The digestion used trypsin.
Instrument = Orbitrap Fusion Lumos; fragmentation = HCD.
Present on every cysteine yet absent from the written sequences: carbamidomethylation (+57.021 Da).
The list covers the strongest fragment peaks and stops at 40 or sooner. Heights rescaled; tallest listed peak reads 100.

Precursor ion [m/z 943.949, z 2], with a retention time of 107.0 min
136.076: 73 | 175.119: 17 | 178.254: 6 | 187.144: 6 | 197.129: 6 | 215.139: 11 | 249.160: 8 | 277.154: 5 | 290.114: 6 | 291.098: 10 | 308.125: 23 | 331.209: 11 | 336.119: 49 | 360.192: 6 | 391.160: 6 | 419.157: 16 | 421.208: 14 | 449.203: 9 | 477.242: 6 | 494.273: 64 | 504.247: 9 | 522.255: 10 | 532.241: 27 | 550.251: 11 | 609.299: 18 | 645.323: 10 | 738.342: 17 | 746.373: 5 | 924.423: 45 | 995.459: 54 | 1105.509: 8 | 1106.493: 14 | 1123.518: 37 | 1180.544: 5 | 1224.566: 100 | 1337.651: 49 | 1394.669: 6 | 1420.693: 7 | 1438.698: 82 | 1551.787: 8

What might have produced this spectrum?
N(deam)GYITLTQAWEDYGVR
Chance of being right: 98%

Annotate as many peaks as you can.
175.119 y1+ | 331.209 y3+ | 494.273 y4+ | 609.299 y5+ | 738.342 y6+ | 924.423 y7+ | 995.459 y8+ | 1123.518 y9+ | 1224.566 y10+ | 1337.651 y11+ | 1438.698 y12+ | 1551.787 y13+ | 336.119 b3+ | 449.203 b4+ | 550.251 b5+ | 477.242 y4-NH3+ | 1105.509 y9-H2O+ | 1106.493 y9-NH3+ | 1420.693 y12-H2O+ | 532.241 b5-H2O+ | 645.323 b6-H2O+ | 746.373 b7-H2O+ | 308.125 a3+ | 421.208 a4+ | 522.255 a5+ | 187.144 int IT-CO | 197.129 int IT-H2O | 215.139 int IT | 249.160 int YI-CO | 277.154 int YI | 136.076 immonium Y

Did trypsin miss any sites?
No missed cleavages.

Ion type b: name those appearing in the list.
b3, b4 and b5.

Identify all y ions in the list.
y1, y3, y4, y5, y6, y7, y8, y9, y10, y11, y12 and y13.

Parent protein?
5-oxoprolinase (ATP-hydrolyzing) (Moth_1966, Q2RH25), residues 552 to 567; the same sequence is also encoded elsewhere (other genes: 1).